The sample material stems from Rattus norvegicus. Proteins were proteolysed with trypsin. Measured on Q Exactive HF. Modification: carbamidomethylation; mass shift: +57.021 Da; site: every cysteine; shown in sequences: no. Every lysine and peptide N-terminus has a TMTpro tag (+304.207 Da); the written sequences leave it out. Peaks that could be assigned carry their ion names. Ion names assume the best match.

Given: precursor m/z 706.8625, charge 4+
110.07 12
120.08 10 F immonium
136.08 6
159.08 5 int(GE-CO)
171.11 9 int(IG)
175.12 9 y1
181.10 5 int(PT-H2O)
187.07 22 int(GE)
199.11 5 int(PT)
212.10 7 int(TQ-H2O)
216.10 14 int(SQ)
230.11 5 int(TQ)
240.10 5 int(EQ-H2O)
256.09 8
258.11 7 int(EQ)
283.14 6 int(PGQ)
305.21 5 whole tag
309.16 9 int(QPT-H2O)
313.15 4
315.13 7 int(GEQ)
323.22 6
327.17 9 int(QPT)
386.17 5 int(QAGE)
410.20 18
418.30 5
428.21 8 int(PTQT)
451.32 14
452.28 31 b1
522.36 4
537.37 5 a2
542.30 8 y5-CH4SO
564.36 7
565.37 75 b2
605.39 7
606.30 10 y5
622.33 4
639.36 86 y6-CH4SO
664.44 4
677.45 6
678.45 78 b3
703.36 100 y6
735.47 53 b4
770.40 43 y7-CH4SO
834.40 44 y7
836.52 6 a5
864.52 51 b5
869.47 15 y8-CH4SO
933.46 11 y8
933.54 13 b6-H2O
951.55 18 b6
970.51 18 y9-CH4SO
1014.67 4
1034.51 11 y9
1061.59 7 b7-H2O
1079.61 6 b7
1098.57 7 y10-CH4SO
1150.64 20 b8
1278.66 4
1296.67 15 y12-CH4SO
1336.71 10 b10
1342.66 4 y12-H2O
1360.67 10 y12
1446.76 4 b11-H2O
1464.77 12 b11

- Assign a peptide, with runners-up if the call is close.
    FIIGESQAGEQPTQTVMPGQVM(ox)R (confidence 99%)

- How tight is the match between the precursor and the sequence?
  Error in ppm: -0.4 (calculated m/z 706.8628).

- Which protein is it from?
  Gephyrin (Gphn, Q03555), residues 420 to 442.

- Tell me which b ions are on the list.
  b1, b2, b3, b4, b5, b6, b7, b8, b10 and b11.